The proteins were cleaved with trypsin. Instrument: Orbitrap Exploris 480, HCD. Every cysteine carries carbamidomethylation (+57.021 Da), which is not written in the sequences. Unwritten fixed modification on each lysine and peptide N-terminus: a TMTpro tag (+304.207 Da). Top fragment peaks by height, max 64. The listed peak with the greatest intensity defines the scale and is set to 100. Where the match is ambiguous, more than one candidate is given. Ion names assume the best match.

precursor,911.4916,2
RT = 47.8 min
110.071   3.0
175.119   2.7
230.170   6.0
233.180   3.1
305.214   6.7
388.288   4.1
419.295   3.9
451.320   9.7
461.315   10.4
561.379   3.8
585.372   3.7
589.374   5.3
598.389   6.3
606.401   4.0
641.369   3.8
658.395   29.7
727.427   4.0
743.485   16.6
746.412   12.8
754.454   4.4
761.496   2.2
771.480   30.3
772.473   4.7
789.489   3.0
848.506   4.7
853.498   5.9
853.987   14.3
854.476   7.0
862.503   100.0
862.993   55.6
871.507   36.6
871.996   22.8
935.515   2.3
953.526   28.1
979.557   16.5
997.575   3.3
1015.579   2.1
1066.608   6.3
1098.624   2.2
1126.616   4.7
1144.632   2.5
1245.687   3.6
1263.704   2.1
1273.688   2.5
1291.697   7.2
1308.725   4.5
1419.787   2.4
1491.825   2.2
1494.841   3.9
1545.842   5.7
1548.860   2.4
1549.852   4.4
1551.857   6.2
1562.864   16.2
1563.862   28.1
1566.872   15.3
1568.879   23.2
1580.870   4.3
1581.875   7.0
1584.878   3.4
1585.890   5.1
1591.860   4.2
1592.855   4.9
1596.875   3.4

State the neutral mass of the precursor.
The neutral mass is 1820.969 Da, from (m/z − 1.00728) × 2.

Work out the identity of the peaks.
451.320  y1 +K
598.389  y2 +F
727.427  y3 +E
953.526  y5 +PE
1066.608  y6 +I
461.315  b1 +R
589.374  b2 +Q
935.515  y5-H2O
658.395  b3-H3PO4
771.480  b4-H3PO4
997.575  b6-H3PO4
1126.616  b7-H3PO4
1273.688  b8-H3PO4
561.379  a2
862.503  precursor-H3PO4++
305.214  whole tag

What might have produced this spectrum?
* RQS[Phospho]IPEEFK: 0.99

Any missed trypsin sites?
The sequence shows 1: after R1.

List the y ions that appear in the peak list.
y1, y2, y3, y5 and y6.

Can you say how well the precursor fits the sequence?
Against the calculated m/z of 911.4914, the error is +0.2 ppm.

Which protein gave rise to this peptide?
Glutamate receptor-interacting protein 1 (GRIP1, Q9Y3R0), residues 41 to 49.